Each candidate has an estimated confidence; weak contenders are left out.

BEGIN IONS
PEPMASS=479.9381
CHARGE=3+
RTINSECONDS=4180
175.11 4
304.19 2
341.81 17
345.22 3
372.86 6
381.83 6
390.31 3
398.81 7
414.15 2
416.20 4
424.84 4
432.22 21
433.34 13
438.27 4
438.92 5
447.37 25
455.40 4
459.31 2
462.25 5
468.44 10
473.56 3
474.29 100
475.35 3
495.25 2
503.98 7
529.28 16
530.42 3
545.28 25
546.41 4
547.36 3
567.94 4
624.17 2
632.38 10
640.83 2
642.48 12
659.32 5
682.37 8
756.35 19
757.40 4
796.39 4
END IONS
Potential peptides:
  [+229.1629]-DAILNHLQER 99%
PTMs: a TMT 6/10/11-plex tag on the N-terminus
Theoretical neutral mass: 1436.7939 Da
Error: -1.0 ppm
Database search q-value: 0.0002
Protein: Syntaxin 1A (PAPYR_5039, A0ABQ8UKN6)
Fragment matches: 175.11 (y1) | 304.19 (y2) | 341.81 (y5^2 or y8^3) | 345.22 (b1) | 398.81 (y6^2) | 414.15 (y3-H2O) | 416.20 (b2) | 432.22 (y3) | 447.37 (b6^2) | 455.40 (y7^2) | 474.29 (p-H2O^3) | 503.98 (b7^2) | 529.28 (b3) | 530.42 (b3 iso1) | 545.28 (y4) | 546.41 (y4 iso1) | 567.94 (b8^2) | 632.38 (b9^2) | 642.48 (b4) | 682.37 (y5) | 756.35 (b5) | 757.40 (b5 iso1) | 796.39 (y6)

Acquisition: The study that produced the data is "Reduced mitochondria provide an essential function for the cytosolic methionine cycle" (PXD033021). In terms of species, the sample is from Paratrimastix pyriformis. Conditions of this sample: material: cells; tmt channels: differential centrifugation subcellular fractions (LOPIT). Proteins were digested with trypsin. These are CID spectra acquired on Orbitrap Fusion. The fragment scans are low resolution (about ±0.5 m/z).